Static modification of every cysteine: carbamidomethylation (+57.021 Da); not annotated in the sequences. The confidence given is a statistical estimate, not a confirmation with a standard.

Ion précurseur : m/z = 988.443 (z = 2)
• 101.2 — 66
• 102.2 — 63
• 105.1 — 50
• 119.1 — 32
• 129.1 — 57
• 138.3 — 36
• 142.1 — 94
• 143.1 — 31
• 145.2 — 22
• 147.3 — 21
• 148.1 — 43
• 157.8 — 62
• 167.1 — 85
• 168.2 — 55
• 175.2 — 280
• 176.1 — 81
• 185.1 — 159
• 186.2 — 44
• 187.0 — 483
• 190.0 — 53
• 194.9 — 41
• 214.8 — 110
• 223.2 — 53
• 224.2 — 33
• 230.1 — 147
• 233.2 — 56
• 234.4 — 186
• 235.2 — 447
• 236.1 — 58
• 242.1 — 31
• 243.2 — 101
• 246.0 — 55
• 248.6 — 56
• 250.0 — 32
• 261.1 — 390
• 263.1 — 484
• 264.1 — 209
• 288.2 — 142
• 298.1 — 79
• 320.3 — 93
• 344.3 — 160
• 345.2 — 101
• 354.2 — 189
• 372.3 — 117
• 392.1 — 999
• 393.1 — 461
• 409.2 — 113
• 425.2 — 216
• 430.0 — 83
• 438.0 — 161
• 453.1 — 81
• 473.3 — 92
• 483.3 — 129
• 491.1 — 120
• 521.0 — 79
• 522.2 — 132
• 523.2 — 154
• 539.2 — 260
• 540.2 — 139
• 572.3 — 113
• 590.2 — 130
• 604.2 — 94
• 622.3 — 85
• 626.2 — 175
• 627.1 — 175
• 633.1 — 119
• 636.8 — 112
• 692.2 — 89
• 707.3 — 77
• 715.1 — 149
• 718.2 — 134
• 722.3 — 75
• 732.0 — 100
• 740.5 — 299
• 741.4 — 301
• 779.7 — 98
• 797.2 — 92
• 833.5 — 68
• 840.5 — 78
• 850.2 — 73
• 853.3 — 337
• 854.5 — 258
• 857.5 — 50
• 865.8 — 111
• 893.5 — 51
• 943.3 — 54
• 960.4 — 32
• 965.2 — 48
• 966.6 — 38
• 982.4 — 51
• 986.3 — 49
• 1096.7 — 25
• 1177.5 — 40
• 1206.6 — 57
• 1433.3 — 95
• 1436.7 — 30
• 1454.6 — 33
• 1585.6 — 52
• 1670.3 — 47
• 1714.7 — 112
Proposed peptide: MMEMETQNQINSNHLR (prob. 99%)
Modifications: none
Calculated mass: 1974.8710 Da
Explained intensity: 33%
Observed mass: 1974.871 Da
Fragment matches:
ion	m/z
b3	392.1
b2	263.1
a2	235.2
y7	853.3
y6	740.5
y1	175.2
y4	539.2
y3	425.2
y5	626.2
b4	523.2
y2	288.2
y4-NH3	522.2
y6-H2O	722.3
y10-NH3	1206.6
y14++	857.5
y12-NH3	1436.7

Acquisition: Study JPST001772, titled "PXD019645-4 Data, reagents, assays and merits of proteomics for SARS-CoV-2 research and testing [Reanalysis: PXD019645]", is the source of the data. Spectral libraries for DIA and PRM assays of viral proteins were also generated. Proteolysis: trypsin. MS used: Orbitrap Fusion Lumos. Fragment masses are of low resolution, good to about 0.5 m/z.